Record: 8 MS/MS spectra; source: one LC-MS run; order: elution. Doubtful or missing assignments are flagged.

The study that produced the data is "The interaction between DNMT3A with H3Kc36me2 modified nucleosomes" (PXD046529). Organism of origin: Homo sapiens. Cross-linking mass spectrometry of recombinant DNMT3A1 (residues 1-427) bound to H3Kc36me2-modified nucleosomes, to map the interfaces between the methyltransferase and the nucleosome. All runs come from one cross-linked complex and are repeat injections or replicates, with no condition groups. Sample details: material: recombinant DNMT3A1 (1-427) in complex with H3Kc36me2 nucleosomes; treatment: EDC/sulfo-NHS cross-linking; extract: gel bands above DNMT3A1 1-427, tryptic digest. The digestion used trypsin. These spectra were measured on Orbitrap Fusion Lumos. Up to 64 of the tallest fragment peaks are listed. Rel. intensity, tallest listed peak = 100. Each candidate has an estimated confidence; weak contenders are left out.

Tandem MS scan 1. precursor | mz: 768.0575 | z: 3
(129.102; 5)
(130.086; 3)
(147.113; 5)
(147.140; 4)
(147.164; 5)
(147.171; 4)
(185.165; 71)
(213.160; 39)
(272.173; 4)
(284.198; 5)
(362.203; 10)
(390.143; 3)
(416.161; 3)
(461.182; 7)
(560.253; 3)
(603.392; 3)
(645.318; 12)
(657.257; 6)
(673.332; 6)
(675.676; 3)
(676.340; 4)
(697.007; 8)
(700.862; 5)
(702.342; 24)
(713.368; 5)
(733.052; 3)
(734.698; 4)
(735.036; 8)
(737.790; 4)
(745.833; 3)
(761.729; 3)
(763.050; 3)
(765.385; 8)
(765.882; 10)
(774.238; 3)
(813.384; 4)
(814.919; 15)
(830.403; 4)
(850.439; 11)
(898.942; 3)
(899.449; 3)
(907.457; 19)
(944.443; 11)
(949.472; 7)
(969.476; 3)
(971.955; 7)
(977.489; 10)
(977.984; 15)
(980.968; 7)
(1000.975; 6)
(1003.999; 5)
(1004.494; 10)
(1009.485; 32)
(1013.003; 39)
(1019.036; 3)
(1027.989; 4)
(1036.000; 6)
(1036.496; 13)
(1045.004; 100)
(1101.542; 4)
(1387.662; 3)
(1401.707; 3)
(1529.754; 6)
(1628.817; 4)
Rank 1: KAKVIAGM[Oxidation]NAVEENQGPGESQK at M+1, 0.90
Molecular formula: C95H161N29O35S
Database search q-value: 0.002
Measured neutral mass: 2301.151 Da (M+1 peak)
Order taken from the database: K1-E13, P17-E19, S20-Q21
Annotation: 129.102 y1-18, 130.086 y1-17, 147.113 y1, 362.203 y3, 645.318 y6, 702.342 y7, 830.403 y8, 944.443 y9

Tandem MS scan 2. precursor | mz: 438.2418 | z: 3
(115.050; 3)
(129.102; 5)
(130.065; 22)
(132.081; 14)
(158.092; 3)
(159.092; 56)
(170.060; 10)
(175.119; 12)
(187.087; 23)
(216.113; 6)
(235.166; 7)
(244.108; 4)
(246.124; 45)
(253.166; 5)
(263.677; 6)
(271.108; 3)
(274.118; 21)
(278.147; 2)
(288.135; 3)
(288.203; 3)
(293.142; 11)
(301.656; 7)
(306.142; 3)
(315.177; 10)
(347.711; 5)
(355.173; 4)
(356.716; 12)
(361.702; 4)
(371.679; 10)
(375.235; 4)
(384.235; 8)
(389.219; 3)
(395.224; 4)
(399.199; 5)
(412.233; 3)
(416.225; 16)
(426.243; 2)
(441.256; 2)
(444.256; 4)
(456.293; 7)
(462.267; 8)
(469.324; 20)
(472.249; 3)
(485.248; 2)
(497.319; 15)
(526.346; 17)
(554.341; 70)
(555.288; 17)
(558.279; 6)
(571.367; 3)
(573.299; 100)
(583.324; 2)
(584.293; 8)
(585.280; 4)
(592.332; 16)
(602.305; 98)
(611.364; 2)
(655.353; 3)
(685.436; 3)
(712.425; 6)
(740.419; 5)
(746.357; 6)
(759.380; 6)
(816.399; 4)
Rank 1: LRGGLGWE[Dehydrated]SSLR, 0.80 / LRGGLGWES[Dehydrated]SLR, 0.10
Measured neutral mass: 1311.704 Da
Annotation for the leading candidate: 115.050 internal GG, 158.092 y1-17, 159.092 Imm-W, 175.119 y1, 216.113 internal GW-28, 244.108 internal GW, 253.166 b2-17, 278.147 y5-18(2+), 288.203 y2, 371.679 y6-17(2+), 375.235 y3, 384.235 b4, 444.256 y4-18, 462.267 y4, 469.324 a5, 485.248 y9-17(2+), 497.319 b5, 526.346 a6, 554.341 b6, 555.288 y5-18, 573.299 y5, 712.425 a7, 740.419 b7, 759.380 y6, 816.399 y7

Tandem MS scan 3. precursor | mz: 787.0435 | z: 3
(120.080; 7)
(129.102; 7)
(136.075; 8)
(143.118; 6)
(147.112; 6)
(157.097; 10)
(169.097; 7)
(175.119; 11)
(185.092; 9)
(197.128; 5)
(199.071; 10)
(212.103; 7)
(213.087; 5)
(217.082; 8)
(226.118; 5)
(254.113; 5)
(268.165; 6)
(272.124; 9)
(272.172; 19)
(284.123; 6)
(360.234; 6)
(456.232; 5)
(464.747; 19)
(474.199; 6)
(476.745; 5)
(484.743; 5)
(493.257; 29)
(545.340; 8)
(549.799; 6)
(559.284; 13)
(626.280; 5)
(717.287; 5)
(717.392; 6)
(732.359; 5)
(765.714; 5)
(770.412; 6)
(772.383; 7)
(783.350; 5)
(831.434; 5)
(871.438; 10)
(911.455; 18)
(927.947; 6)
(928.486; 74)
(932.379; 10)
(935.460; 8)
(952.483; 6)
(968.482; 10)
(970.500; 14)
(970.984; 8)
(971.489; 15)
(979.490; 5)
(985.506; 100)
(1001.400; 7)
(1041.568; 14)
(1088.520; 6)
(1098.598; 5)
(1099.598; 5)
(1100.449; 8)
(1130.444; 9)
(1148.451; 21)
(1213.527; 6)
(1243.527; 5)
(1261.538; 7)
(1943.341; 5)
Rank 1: SPSMAQDSGASELLPNGDLEK[Carbamidomethyl]R, 0.30 / SPSMAQDSGASELLPNGD[Carbamidomethyl]LEKR, 0.20
Measured neutral mass: 2358.109 Da
Annotation for the leading candidate: 157.097 a2, 175.119 y1, 185.092 b2, 199.071 internal SE-18, 212.103 internal PN, 217.082 internal SE, 254.113 b3-18, 272.124 b3, 360.234 y2, 474.199 b5, 484.743 y8-17(2+), 493.257 y8(2+), 549.799 y9(2+), 626.280 internal PNGDLE, 717.287 b7, 717.392 y5, 932.379 b10, 968.482 y8-17, 985.506 y8, 1001.400 b11-18, 1098.598 y9, 1099.598 y9 isotope, 1130.444 b12-18, 1148.451 b12, 1243.527 b13-18, 1261.538 b13

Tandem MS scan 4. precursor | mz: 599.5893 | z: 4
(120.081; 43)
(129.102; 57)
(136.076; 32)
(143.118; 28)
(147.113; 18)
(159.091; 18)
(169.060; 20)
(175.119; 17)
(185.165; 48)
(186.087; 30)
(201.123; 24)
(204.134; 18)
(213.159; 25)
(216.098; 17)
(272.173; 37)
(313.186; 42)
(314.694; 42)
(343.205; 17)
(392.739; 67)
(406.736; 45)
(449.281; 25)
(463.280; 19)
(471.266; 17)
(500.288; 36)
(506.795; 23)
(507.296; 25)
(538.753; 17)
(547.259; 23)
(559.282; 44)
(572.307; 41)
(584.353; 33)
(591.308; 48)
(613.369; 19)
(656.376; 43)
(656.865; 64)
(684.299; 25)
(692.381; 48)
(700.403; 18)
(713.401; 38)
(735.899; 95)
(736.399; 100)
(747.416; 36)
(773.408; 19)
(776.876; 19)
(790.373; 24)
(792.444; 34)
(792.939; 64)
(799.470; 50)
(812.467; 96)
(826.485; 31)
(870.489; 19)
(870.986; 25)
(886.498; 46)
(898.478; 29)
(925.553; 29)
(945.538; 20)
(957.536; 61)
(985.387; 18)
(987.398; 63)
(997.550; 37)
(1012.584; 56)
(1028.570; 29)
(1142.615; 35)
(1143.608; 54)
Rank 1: PSKPFVGVLSAGINAASPNKELAK, 0.99
Molecular formula: C108H179N29O32
Error: +0.4 ppm
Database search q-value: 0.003
Measured neutral mass: 2394.328 Da
Order taken from the database: P1-K3, P4-V6, G12-I13, P18-A23
Annotation: 120.081 Imm-F, 129.102 y1-18, 147.113 y1, 185.165 internal VL-28, 186.087 internal NA, 201.123 y2-17, 213.159 internal VL, 216.098 internal SAG, 313.186 b3, 406.736 b8(2+), 463.280 b9(2+), 500.288 internal PFVGV, 506.795 b10(2+), 507.296 b10(2+) isotope, 613.369 internal PFVGVL, 656.376 b6, 656.865 y13(2+), 692.381 y14(2+), 713.401 b7, 735.899 y15(2+), 736.399 y15(2+) isotope, 792.444 y16(2+), 792.939 y16(2+) isotope, 799.470 y7, 812.467 b8, 870.489 y18(2+), 870.986 y18(2+) isotope, 886.498 y8, 925.553 b9, 957.536 y9, 1012.584 b10, 1028.570 y10, 1142.615 y11

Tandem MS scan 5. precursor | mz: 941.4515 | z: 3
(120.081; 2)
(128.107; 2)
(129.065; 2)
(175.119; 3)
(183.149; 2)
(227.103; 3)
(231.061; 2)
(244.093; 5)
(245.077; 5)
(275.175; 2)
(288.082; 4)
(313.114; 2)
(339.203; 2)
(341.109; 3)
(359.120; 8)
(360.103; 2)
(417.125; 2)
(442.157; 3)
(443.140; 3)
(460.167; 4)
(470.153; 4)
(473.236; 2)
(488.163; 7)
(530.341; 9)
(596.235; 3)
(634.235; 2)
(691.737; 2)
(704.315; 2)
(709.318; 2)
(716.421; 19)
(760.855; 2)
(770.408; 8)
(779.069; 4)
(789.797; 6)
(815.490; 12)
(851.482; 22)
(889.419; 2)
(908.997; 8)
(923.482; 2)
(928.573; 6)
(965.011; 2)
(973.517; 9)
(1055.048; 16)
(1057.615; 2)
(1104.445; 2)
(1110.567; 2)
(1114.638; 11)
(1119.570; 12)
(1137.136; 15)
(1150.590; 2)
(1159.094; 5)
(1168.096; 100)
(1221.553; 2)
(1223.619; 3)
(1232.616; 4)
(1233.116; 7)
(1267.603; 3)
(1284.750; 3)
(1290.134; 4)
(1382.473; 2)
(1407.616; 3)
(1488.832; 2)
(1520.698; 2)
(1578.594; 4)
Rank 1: AGDDEPEYEDGRGFGIGELVWGK[Carbamidomethyl]LR, 0.70
Measured neutral mass: 2821.333 Da
Annotation: 120.081 Imm-F, 129.065 b2, 175.119 y1, 227.103 internal EP, 231.061 internal DD, 244.093 b3, 245.077 internal DE, 288.082 internal GDD, 341.109 b4-18, 359.120 b4, 360.103 internal DDE, 417.125 internal GDDE, 460.167 a5, 470.153 b5-18, 488.163 b5, 530.341 y4, 634.235 internal PEYED, 716.421 y5, 789.797 b15-17(2+), 815.490 y6, 851.482 y15(2+), 908.997 y16(2+), 928.573 y7, 965.011 y17-17(2+), 973.517 y17(2+), 1055.048 y18(2+), 1057.615 y8, 1110.567 y19-18(2+), 1114.638 y9, 1119.570 y19(2+), 1159.094 y20-18(2+), 1168.096 y20(2+), 1223.619 y21-18(2+), 1232.616 y21(2+), 1233.116 y21(2+) isotope, 1284.750 y11, 1290.134 y22(2+), 1488.832 y13, 1578.594 b15-17

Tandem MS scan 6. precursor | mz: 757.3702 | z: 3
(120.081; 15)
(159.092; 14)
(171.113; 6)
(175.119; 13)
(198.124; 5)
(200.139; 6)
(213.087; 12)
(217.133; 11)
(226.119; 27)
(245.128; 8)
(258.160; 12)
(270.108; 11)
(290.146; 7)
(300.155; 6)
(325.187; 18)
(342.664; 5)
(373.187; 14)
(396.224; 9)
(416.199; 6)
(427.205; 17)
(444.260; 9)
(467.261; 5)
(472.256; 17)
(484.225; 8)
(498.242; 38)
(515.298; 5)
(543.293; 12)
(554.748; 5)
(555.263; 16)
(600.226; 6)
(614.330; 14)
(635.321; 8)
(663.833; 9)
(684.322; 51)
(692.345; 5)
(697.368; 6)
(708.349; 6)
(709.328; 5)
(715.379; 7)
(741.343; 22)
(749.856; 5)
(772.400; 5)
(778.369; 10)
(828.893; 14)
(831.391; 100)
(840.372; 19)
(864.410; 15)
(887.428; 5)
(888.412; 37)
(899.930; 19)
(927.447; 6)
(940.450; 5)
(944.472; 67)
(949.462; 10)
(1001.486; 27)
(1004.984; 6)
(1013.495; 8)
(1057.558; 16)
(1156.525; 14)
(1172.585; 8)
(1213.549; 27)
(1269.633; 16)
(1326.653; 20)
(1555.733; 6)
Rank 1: FPQVAATGD[Carbamidomethyl]GPDIIFWAHDR, 0.70
Measured neutral mass: 2269.089 Da
Annotation: 120.081 Imm-F, 159.092 Imm-W, 171.113 internal VA, 175.119 y1, 198.124 internal PQ-28, 213.087 internal PD, 217.133 a2, 226.119 internal PQ, 245.128 b2, 270.108 internal GPD, 290.146 y2, 325.187 internal PQV, 342.664 y5(2+), 373.187 b3, 396.224 internal PQVA, 416.199 y6(2+), 427.205 y3, 444.260 a4, 467.261 internal PQVAA, 472.256 b4, 498.242 y4, 515.298 a5, 543.293 b5, 614.330 b6, 635.321 y10(2+), 663.833 y11(2+), 684.322 y5, 697.368 b7-18, 708.349 y19(3+), 715.379 b7, 741.343 y12-17(2+), 749.856 y12(2+), 772.400 b8, 778.369 y13(2+), 828.893 y14(2+), 831.391 y6, 864.410 y15(2+), 899.930 y16(2+), 927.447 y7-17, 940.450 y17-18(2+), 944.472 y7, 949.462 y17(2+), 1004.984 y18-17(2+), 1013.495 y18(2+), 1057.558 y8, 1172.585 y9, 1213.549 b12, 1269.633 y10, 1555.733 y13

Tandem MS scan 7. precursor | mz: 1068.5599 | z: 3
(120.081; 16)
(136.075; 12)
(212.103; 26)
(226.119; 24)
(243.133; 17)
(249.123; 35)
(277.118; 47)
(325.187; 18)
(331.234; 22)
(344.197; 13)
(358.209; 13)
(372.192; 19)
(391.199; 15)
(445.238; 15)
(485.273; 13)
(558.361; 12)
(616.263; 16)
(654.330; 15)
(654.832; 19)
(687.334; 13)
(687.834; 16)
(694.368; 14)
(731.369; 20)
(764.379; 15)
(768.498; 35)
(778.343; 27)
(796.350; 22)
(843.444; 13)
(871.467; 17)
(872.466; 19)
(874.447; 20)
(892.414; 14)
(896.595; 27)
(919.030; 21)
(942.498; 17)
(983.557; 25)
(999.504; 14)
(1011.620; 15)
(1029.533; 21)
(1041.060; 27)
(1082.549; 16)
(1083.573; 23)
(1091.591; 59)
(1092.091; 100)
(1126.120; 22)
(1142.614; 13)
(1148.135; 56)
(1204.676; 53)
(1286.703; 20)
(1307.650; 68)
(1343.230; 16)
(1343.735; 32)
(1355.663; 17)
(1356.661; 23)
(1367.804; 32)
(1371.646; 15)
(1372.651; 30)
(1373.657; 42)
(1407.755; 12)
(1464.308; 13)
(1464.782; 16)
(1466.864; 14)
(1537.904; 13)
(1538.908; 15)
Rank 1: EFLENYLLTDEGLEAVNK[Glutaryl]DKPLGAVALK, 0.85
Molecular formula: C145H231N33O48
Error: -2.2 ppm
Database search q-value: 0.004
Measured neutral mass: 3202.658 Da
Order taken from the database: E1-F2, N5-Y6, G12-E14, N17-K18, P21-L22, G23-V25, A26-K28
Annotation: 120.081 Imm-F, 136.075 Imm-Y, 243.133 internal LE, 249.123 a2, 277.118 b2, 331.234 y3, 372.192 b3-18, 391.199 internal NYL, 558.361 y6, 616.263 b5-17, 768.498 y8, 778.343 b6-18, 796.350 b6, 892.414 b7-17, 896.595 y9, 919.030 y17(2+), 983.557 y18(2+), 1011.620 y10, 1041.060 y19(2+), 1091.591 y20(2+), 1092.091 y20(2+) isotope, 1148.135 y21(2+), 1204.676 y22(2+), 1343.230 y24(2+), 1343.735 y24(2+) isotope, 1367.804 y12, 1407.755 y25(2+), 1464.308 y26(2+), 1466.864 y13, 1537.904 y14, 1538.908 y14 isotope

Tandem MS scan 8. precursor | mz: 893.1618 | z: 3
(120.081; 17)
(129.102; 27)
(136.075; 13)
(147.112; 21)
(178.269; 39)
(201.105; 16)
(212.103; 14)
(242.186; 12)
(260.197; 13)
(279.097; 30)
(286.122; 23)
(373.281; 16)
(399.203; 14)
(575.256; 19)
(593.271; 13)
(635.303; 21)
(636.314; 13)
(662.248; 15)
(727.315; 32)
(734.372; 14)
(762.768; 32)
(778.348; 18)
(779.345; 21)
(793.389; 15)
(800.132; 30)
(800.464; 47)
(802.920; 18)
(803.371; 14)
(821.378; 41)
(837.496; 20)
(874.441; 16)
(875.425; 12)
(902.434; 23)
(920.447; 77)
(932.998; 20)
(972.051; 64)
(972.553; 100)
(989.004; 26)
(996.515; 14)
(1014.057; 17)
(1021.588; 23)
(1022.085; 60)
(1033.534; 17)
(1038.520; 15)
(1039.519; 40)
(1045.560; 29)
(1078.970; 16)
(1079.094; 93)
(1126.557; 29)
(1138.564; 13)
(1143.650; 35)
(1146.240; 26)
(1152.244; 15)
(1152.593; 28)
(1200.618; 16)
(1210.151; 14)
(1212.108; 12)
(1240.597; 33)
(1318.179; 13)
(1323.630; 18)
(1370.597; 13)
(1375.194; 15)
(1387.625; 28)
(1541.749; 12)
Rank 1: YDIKDVGVDNAGAK[Trimethyl]AGLTFLVDLIK, 0.30
Measured neutral mass: 2676.464 Da
Annotation: 120.081 Imm-F, 129.102 y1-18, 136.075 Imm-Y, 147.112 y1, 242.186 y2-18, 260.197 y2, 279.097 b2, 373.281 y3, 635.303 b5, 734.372 b6, 762.768 y22(3+), 800.464 y23(3+), 972.553 y19(2+), 1022.085 y20(2+), 1143.650 y22(2+)